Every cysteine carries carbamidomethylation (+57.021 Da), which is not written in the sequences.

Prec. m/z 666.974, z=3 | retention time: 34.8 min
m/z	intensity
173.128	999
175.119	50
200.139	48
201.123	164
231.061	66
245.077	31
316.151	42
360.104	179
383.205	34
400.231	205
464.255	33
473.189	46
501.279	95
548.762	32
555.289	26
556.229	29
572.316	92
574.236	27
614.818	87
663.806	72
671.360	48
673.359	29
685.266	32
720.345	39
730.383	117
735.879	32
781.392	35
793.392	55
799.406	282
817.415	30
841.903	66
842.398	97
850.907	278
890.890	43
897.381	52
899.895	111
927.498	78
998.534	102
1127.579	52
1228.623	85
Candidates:
1. SIDDEITEAKS(ph)GTATPQR | 0.99
Elemental formula: C78H132N23O36P | Monoisotopic mass: 1997.8943 Da | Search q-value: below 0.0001 | Protein: 5'-AMP-activated protein kinase catalytic subunit alpha-1 (Prkaa1, Q5EG47) | Organism: Mus musculus | Measured neutral mass: 1997.900 Da | Order not fixed by the main ion series: S1-I2, D4-E5, T7-E8, A9-K10, P16-Q17
Peak annotations: 173.128 (a_2), 175.119 (y_1), 200.139 (int. AK), 201.123 (b_2), 231.061 (int. DD), 245.077 (int. DE), 316.151 (b_3), 360.104 (int. DDE), 383.205 (y_3-17), 400.231 (y_3), 464.255 (y_9-98(2+)), 473.189 (int. IDDE), 501.279 (y_4), 548.762 (y_10(2+)), 555.289 (y_5-17), 572.316 (y_5), 614.818 (y_12-98(2+)), 663.806 (y_12(2+)), 671.360 (y_13-98(2+)), 673.359 (y_6), 720.345 (y_13(2+)), 730.383 (y_7), 735.879 (y_14-98(2+)), 793.392 (y_15-98(2+)), 799.406 (y_8-98), 850.907 (y_16-98(2+)), 890.890 (y_16-18(2+)), 897.381 (y_8), 899.895 (y_16(2+)), 927.498 (y_9-98), 998.534 (y_10-98), 1127.579 (y_11-98), 1228.623 (y_12-98)

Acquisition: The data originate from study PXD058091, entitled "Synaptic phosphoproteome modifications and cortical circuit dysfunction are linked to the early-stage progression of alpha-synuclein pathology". Source species: Mus musculus. Conditions of this sample: strain: C57; material: sensorimotor cortex homogenate; treatment: alpha-synuclein preformed fibrils; time: 3 months post-injection; extract: phosphopeptide enrichment (PolyMAC). Proteins were digested with trypsin. Mass spectrometer: Orbitrap Fusion Lumos. Fragmentation method: HCD.